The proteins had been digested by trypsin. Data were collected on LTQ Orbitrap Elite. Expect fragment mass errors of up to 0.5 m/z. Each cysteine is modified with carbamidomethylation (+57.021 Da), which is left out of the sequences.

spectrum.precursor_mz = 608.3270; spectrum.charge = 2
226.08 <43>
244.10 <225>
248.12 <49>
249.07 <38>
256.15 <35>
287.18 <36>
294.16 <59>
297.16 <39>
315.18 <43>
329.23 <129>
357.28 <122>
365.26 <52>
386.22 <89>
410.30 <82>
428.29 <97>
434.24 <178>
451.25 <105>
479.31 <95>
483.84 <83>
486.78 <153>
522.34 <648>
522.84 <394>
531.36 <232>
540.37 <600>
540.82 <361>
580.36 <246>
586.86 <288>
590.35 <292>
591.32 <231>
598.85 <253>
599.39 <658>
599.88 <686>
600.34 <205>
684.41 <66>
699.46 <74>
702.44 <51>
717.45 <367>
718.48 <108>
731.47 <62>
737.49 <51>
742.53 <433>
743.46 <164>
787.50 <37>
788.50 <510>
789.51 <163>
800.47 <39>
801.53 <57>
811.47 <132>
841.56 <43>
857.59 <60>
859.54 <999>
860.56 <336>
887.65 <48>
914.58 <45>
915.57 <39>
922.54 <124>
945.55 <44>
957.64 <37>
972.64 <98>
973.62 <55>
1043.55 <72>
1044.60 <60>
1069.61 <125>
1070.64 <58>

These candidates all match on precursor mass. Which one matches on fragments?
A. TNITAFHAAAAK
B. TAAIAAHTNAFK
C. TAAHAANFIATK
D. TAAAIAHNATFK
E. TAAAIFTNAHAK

Option B: TAAIAAHTNAFK. The b and y ion matches total 4 for A, 17 for B, 8 for C, 14 for D and 11 for E.

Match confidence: 99%
What each peak is: b3-H2O at 226.08, b3 at 244.10, y2 at 294.16, a4 at 329.23, b4 at 357.28, y3 at 365.26, b5-H2O at 410.30, b5 at 428.29, y4 at 479.31, y9^2+ at 486.78, y10^2+ at 522.34, y5 at 580.36, precursor-H2O^2+ at 599.39, y6-H2O at 699.46, y6 at 717.45, y6 M+1 at 718.48, b8 at 737.49, y7 at 788.50, y7 M+1 at 789.51, y8-H2O at 841.56, y8 at 859.54, y8 M+1 at 860.56, b10 at 922.54, y9 at 972.64, y9 M+1 at 973.62, y10 at 1043.55, y10 M+1 at 1044.60, b11 at 1069.61, b11 M+1 at 1070.64